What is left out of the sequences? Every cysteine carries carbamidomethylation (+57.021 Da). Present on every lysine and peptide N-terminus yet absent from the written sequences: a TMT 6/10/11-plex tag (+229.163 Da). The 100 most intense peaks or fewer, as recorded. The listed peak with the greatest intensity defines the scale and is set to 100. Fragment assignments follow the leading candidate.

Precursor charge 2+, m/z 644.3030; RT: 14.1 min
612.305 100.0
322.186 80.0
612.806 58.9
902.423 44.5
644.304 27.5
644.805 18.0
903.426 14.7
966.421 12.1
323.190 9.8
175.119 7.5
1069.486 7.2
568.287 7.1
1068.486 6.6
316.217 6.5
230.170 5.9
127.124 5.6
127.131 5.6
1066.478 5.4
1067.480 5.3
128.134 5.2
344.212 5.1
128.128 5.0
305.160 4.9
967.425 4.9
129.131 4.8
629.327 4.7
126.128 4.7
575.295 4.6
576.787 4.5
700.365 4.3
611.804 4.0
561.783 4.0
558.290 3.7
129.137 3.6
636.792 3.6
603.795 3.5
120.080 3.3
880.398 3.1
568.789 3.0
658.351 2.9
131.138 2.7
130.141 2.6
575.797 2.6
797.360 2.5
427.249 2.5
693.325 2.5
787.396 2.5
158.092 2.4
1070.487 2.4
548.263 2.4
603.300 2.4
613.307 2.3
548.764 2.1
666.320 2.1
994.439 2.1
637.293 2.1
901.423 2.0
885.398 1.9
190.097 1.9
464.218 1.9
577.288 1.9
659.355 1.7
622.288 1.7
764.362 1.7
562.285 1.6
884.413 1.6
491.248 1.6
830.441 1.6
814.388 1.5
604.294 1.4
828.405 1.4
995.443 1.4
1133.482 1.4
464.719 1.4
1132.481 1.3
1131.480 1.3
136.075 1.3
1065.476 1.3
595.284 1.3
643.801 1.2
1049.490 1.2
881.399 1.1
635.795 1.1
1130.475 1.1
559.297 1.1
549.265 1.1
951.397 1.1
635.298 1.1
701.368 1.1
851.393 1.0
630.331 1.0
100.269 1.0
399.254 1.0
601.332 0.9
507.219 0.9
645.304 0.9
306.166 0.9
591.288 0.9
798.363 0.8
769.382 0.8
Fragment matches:
| m/z | ion |
|---|---|
| 175.12 | y1+ |
| 322.19 | y2+ |
| 595.28 | y5+ |
| 666.32 | y6+ |
| 797.36 | y7+ |
| 344.21 | b1+ |
| 491.25 | b2+ |
| 622.29 | b3+ |
| 693.33 | b4+ |
| 764.36 | b5+ |
| 851.39 | b6+ |
| 966.42 | b7+ |
| 158.09 | y1-NH3+ |
| 305.16 | y2-NH3+ |
| 507.22 | y4-NH3+ |
| 880.40 | y8-CH4SO+ |
| 427.25 | b2-CH4SO+ |
| 558.29 | b3-CH4SO+ |
| 629.33 | b4-CH4SO+ |
| 700.37 | b5-CH4SO+ |
| 787.40 | b6-CH4SO+ |
| 902.42 | b7-CH4SO+ |
| 1049.49 | b8-CH4SO+ |
| 316.22 | a1+ |
| 612.31 | parent-CH4SO++ |
| 635.30 | parent-H2O++ |
| 635.80 | parent-NH3++ |
| 644.30 | parent++ |
| 120.08 | imm. F |
| 230.17 | whole tag |
| 126.13 | reporter |
| 127.12 | reporter |
| 127.13 | reporter |
| 128.13 | reporter |
| 128.13 | reporter |
| 129.13 | reporter |
| 129.14 | reporter |
| 130.14 | reporter |
| 131.14 | reporter |
| 306.17 | y2-NH3+ 13C |
| 323.19 | y2+ 13C |
| 559.30 | b3-CH4SO+ 13C |
| 612.81 | parent-CH4SO++ 13C |
| 613.31 | parent-CH4SO++ 13C2 |
| 630.33 | b4-CH4SO+ 13C |
| 644.81 | parent++ 13C |
| 645.30 | parent++ 13C2 |
| 701.37 | b5-CH4SO+ 13C |
| 798.36 | y7+ 13C |
| 881.40 | y8-CH4SO+ 13C |
| 903.43 | b7-CH4SO+ 13C |
| 967.43 | b7+ 13C |
First choice: NM[Oxidation]MAASDFR
Confidence in the match: 99%
Runners-up: none
Error: -2.8 ppm; Matched intensity: 81%; Backbone bonds with an ion: 8 of 8; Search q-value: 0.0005; Protein match: Tubulin beta chain (CTHT_0041050, G0SA54); Position in protein: 298-306; Measured neutral mass: 1286.591 Da

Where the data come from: Taxon: Thermochaetoides thermophila. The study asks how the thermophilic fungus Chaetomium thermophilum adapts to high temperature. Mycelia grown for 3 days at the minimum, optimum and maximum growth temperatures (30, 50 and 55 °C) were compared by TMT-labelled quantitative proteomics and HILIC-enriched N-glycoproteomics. Experimental condition: strain: CGMCC 3.17990; material: mycelium; medium: CCM medium; time: 3 days growth; temperature: 30, 50 and 55 °C mixed in one TMT set; fraction: 16. Digestion protease: trypsin. How were the spectra acquired? On Q Exactive Plus, using HCD.